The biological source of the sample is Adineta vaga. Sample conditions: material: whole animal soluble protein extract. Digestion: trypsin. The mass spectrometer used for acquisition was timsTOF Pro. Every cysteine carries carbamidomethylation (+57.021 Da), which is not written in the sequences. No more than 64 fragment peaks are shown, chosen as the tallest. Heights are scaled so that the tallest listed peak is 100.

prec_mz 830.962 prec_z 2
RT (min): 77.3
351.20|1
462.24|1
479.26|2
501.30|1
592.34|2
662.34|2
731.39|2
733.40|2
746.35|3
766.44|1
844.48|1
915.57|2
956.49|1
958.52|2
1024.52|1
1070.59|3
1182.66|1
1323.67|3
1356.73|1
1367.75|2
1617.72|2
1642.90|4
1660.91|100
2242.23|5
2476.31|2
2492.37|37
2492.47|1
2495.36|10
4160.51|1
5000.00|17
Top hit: ERDTIMPLILQGFK
Confidence: very likely, 90%
Other candidates: nothing close
Molecular formula: C75H125N19O21S | Calculated mass: 1659.9018 Da | Bond coverage: 7 of 13 | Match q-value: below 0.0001 | Measured neutral mass: 1659.909 Da
Assigned peaks: 1660.91 [precursor]; 746.35 [b6]; 592.34 [y5]; 479.26 [y4]; 915.57 [y8]; 1367.75 [b12]; 766.44 [y13 2+]; 956.49 [b8]; 351.20 [y3]; 1182.66 [b10]; 462.24 [y4-NH3]